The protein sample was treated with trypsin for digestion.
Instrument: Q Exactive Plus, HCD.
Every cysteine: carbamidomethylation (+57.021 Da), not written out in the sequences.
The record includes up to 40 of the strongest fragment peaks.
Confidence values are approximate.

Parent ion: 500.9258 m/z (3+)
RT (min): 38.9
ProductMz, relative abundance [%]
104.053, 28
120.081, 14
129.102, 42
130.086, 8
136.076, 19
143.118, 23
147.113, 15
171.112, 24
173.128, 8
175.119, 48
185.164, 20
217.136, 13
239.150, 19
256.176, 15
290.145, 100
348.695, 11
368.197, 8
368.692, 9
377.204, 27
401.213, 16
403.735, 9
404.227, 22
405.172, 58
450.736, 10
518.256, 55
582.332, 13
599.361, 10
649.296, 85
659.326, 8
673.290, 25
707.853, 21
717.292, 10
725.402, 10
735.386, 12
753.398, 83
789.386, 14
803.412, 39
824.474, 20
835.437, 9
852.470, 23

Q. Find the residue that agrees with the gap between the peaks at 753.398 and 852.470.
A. Measured gap 99.072 versus residue mass 99.068: a match to valine (V).

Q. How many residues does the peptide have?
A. 14 residues in total.

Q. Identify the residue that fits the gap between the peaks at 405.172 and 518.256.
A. Gap of 113.084 observed, consistent with residue mass 113.084 for leucine or isoleucine (L/I).

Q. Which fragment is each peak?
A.
y1+ +R: 175.119
y2+ +D: 290.145
y3+ +N(deam): 405.172
y4+ +L: 518.256
y5+ +M: 649.296
b2+ +VR: 256.176
b6+: 582.332
b7++ +N: 348.695
b8+ +G: 753.398
b8++: 377.204
b9+ +V: 852.470
b2-NH3+: 239.150
b2-NH3++: 120.081
b8-H2O+: 735.386
b8-H2O++: 368.197
b8-NH3++: 368.692
b9-NH3+: 835.437
a8+: 725.402
a9+: 824.474
immonium M: 104.053

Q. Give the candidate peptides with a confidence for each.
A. VRPATGNGVMLN(deam)DR (99%)